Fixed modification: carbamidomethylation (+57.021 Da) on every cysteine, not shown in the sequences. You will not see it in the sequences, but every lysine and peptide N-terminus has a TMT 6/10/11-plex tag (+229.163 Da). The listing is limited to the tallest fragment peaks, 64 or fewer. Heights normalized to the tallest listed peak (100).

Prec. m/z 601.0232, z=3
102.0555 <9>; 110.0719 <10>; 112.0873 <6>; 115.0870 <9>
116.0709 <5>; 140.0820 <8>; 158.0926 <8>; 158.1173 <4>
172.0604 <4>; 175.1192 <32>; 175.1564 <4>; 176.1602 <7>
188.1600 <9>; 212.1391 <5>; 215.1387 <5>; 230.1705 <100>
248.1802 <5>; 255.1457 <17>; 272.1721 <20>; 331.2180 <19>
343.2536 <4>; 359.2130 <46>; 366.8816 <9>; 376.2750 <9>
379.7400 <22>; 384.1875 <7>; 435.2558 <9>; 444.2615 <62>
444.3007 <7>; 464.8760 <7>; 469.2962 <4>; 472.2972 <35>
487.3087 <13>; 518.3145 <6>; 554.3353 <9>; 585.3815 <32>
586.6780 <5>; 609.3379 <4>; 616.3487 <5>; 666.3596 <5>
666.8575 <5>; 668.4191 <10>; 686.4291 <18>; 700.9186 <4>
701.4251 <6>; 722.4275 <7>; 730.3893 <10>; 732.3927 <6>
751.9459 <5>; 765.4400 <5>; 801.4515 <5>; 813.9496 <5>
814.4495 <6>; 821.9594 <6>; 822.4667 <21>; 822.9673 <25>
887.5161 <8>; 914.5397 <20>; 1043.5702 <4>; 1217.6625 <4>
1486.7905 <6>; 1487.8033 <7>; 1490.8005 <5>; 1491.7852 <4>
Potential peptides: unknown
Precursor neutral mass: 1800.048 Da

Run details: Sample organism: Mus musculus. Proteome profiling of tibialis anterior muscle from wild-type C57BL/6 mice and two dystrophin-deficient Duchenne muscular dystrophy models (mdx and mdx52) at three ages, with three mice per group. Each age was analysed as one TMT10 set containing all three genotypes, then fractionated by peptide isoelectric focusing. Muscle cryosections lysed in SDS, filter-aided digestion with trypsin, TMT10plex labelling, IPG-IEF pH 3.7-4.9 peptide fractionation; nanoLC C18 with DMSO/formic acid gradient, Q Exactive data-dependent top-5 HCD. Sample details: strain: C57BL/6 background; material: tibialis anterior muscle; health: mixed: healthy and Duchenne muscular dystrophy models; time: 16 weeks of age; multiplexed genotypes: wild type, mdx, mdx52 (3 mice each); fraction: IEF fraction 57. Protease for the digest: trypsin. The mass spectrometer used was Q Exactive, with HCD as the fragmentation method.